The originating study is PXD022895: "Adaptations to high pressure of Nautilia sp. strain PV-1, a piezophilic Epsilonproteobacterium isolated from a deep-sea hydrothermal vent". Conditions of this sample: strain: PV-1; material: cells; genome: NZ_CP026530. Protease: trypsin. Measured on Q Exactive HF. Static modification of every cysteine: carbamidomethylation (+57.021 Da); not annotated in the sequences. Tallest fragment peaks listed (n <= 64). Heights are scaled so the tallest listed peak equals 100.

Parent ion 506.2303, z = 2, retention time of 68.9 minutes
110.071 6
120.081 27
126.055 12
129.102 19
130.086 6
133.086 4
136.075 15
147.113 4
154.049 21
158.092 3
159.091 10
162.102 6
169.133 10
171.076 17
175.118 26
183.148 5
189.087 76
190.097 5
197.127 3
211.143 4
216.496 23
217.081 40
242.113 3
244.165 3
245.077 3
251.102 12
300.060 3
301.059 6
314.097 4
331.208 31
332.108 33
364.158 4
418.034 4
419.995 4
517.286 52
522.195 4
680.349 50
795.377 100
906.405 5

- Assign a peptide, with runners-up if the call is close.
  SEDYWGVR, probability 99%

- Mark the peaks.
  136.075  imm. Y
158.092  y1-NH3
159.091  imm. W
175.118  y1
189.087  a2
217.081  b2
245.077  internal ED
314.097  b3-H2O
331.208  y3
332.108  b3
517.286  y4
522.195  internal DYWG
680.349  y5
795.377  y6
906.405  y7-H2O

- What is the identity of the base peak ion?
  The peak at m/z 795.377 comes from y6, that is, the last 6 residues (DYWGVR), charge 1+.

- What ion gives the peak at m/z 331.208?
  m/z 331.208 is labelled y3, which refers to the last 3 residues (GVR), charge 1+.